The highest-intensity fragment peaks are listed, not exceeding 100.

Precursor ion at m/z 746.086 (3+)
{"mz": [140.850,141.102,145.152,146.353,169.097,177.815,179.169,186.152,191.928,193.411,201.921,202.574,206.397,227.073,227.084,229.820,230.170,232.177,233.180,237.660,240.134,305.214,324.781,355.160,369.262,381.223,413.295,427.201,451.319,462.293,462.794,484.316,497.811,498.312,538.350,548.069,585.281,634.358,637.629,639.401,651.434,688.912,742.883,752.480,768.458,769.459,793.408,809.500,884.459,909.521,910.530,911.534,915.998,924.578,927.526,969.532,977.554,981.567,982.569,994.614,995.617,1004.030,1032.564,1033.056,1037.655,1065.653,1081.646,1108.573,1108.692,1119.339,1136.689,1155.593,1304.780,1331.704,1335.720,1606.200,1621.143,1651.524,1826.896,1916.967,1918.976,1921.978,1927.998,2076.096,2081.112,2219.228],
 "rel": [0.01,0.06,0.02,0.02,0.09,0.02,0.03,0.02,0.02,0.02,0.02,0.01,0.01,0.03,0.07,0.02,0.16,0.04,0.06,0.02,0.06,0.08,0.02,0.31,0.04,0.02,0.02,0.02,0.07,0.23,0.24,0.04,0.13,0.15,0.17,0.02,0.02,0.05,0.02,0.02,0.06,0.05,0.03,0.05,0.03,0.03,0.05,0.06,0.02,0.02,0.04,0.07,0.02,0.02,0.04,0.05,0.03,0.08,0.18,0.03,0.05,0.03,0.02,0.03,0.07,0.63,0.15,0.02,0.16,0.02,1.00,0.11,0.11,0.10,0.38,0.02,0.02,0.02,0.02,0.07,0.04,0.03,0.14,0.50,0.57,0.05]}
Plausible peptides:
* [TMTpro]-TK[TMTpro]QDGEC[Carbamidomethyl]GTLSK[TMTpro], 90%
Modifications: a TMTpro tag on the N-terminus, a TMTpro tag on K2, carbamidomethylation on C7 and a TMTpro tag on K12
Calculated monoisotopic mass: 2235.2351 Da
Share of listed intensity explained: 12%
Bonds covered: 8 of 11
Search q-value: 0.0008
Species: Homo sapiens
Measured neutral mass: 2235.236 Da
Termini: one end was not made by the enzyme
Fragment annotation:
| m/z | ion |
|---|---|
| 305.214 | intact tag |
| 451.319 | y1 |
| 538.350 | y2 |
| 634.358 | b6^2+ |
| 651.434 | y3 |
| 742.883 | b8^2+ |
| 752.480 | y4 |
| 793.408 | b9^2+ |
| 809.500 | y5 |
| 884.459 | b11-18^2+ |
| 915.998 | y11^2+ |
| 969.532 | y6 |
| 1081.646 | b4 |
| 1155.593 | y8 |

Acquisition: Sample source (organism): Rattus norvegicus. Experimental condition: material: primary neurons. Protease used: trypsin. Acquired on Orbitrap Exploris 480. Charge deconvolution was applied to those fragments whose charge was readable.